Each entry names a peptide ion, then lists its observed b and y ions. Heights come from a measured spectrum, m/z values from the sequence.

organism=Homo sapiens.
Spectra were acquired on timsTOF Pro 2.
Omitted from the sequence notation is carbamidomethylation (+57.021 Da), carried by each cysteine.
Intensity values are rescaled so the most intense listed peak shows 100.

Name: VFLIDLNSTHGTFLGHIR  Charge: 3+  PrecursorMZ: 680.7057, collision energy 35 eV
<247.144, 5.1> "b2"
<360.228, 38.0> "b3"
<425.262, 15.4> "y3"
<473.312, 15.1> "b4"
<482.283, 35.4> "y4"
<519.286, 17.1> "y9++"
<569.809, 26.0> "y10++"
<595.367, 6.0> "y5"
<599.317, 24.6> "b11++"
<613.325, 21.4> "y11++"
<670.347, 60.3> "y12++"
<726.889, 25.1> "y13++"
<742.436, 16.9> "y6"
<784.402, 94.0> "y14++"
<840.944, 29.7> "y15++"
<843.484, 11.4> "y7"
<897.487, 100.0> "y16++"
<900.505, 24.6> "y8"
<902.498, 10.3> "b8"
<933.499, 27.7> "b17++"
<971.021, 12.6> "y17++"
<1037.564, 14.9> "y9"
<1138.612, 15.4> "y10"
<1140.605, 13.1> "b10"
<1225.644, 14.3> "y11"
<1339.687, 16.6> "y12"

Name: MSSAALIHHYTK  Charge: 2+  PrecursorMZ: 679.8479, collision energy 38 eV
<248.160, 51.5> "y2"
<377.149, 100.0> "b4"
<411.224, 87.3> "y3"
<448.186, 40.3> "b5"
<548.283, 91.8> "y4"
<561.270, 31.3> "b6"
<674.354, 24.6> "b7"
<685.342, 51.5> "y5"
<798.426, 67.9> "y6"
<811.413, 49.2> "b8"
<911.510, 35.8> "y7"
<982.547, 70.2> "y8"
<1053.584, 37.3> "y9"
<1111.535, 71.6> "b10"
<1140.616, 79.8> "y10"
<1212.583, 41.0> "b11"
<1227.648, 48.5> "y11"

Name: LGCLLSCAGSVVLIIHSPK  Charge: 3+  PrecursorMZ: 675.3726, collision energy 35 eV
<244.166, 67.4> "y2"
<331.143, 26.0> "b3"
<331.198, 45.0> "y3"
<404.258, 60.9> "y7++"
<444.228, 45.6> "b4"
<468.257, 34.9> "y4"
<557.312, 38.5> "b5"
<581.341, 78.7> "y5"
<694.425, 39.6> "y6"
<734.403, 71.6> "y14++"
<790.945, 94.1> "y15++"
<804.374, 22.5> "b7"
<807.509, 100.0> "y7"
<847.487, 51.5> "y16++"
<906.577, 57.4> "y8"
<927.502, 39.1> "y17++"
<956.013, 69.8> "y18++"
<1005.646, 33.7> "y9"
<1019.465, 40.2> "b10"
<1092.678, 15.4> "y10"
<1149.699, 43.8> "y11"
<1220.736, 45.6> "y12"
<1330.686, 14.8> "b13"
<1380.767, 47.3> "y13"

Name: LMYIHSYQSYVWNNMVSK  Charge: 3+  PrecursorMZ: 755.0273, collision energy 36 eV
<245.132, 77.0> "b2"
<439.713, 100.0> "y7++"
<464.254, 75.2> "y4"
<562.266, 63.7> "b9++"
<578.297, 42.5> "y5"
<643.797, 70.8> "b10++"
<658.338, 46.0> "b5"
<692.340, 87.6> "y6"
<693.332, 59.3> "b11++"
<745.370, 54.9> "b6"
<803.372, 98.2> "y13++"
<871.901, 57.5> "y14++"
<878.419, 60.2> "y7"
<900.414, 74.3> "b14++"
<908.433, 49.6> "b7"
<965.934, 50.4> "b15++"
<977.487, 70.8> "y8"
<1009.975, 40.7> "y16++"
<1036.492, 54.0> "b8"
<1123.524, 64.6> "b9"
<1140.551, 37.2> "y9"
<1227.583, 40.7> "y10"
<1286.587, 65.5> "b10"
<1385.656, 40.7> "b11"

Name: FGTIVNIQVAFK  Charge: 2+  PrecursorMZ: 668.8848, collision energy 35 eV
<205.097, 9.3> "b2"
<294.181, 33.8> "y2"
<365.218, 49.5> "y3"
<419.229, 23.6> "b4"
<464.287, 41.2> "y4"
<592.345, 71.3> "y5"
<632.340, 25.5> "b6"
<705.429, 24.5> "y6"
<819.472, 56.5> "y7"
<873.483, 45.8> "b8"
<918.541, 100.0> "y8"
<1031.625, 14.8> "y9"
<1043.588, 14.4> "b10"
<1189.694, 11.6> "y11"

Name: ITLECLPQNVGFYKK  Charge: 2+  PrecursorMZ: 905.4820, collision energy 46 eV
<275.208, 5.9> "y2"
<438.271, 22.7> "y3"
<457.266, 58.6> "b4"
<585.340, 31.5> "y4"
<617.296, 44.3> "b5"
<642.361, 100.0> "y5"
<730.380, 32.5> "b6"
<741.429, 27.6> "y6"
<855.472, 40.4> "y7"
<955.492, 33.5> "b8"
<983.531, 23.2> "y8"
<1069.535, 38.9> "b9"
<1080.584, 84.7> "y9"
<1168.603, 43.8> "b10"
<1193.668, 26.6> "y10"
<1225.625, 29.6> "b11"
<1353.698, 40.9> "y11"
<1482.741, 26.1> "y12"
<1595.825, 24.6> "y13"

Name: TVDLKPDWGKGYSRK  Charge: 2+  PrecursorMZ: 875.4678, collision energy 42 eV
<316.150, 66.9> "b3"
<557.329, 100.0> "b5"
<654.382, 52.3> "b6"
<738.426, 62.3> "y6"
<769.409, 33.1> "b7"
<981.526, 24.6> "y8"
<1193.606, 53.1> "y10"
<1321.701, 63.1> "y11"

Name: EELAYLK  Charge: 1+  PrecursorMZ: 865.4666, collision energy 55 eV
<423.260, 38.7> "y3"
<443.214, 100.0> "b4"
<494.297, 54.2> "y4"
<606.277, 37.3> "b5"
<607.381, 57.0> "y5"

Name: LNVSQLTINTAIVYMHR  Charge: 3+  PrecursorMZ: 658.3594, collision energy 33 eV
<327.203, 98.4> "b3"
<414.235, 55.6> "b4"
<443.218, 96.0> "y3"
<445.239, 73.0> "y7++"
<542.293, 77.8> "b5"
<606.282, 59.5> "y4"
<655.377, 97.6> "b6"
<659.850, 88.1> "y11++"
<705.350, 64.3> "y5"
<716.392, 90.5> "y12++"
<756.425, 70.7> "b7"
<780.422, 56.3> "y13++"
<818.434, 100.0> "y6"
<823.938, 76.2> "y14++"
<869.509, 38.1> "b8"
<873.472, 45.2> "y15++"
<889.471, 64.3> "y7"
<930.493, 51.6> "y16++"
<990.519, 31.7> "y8"
<1104.562, 35.7> "y9"
<1155.637, 44.4> "b11"
<1217.646, 30.2> "y10"
<1318.694, 40.5> "y11"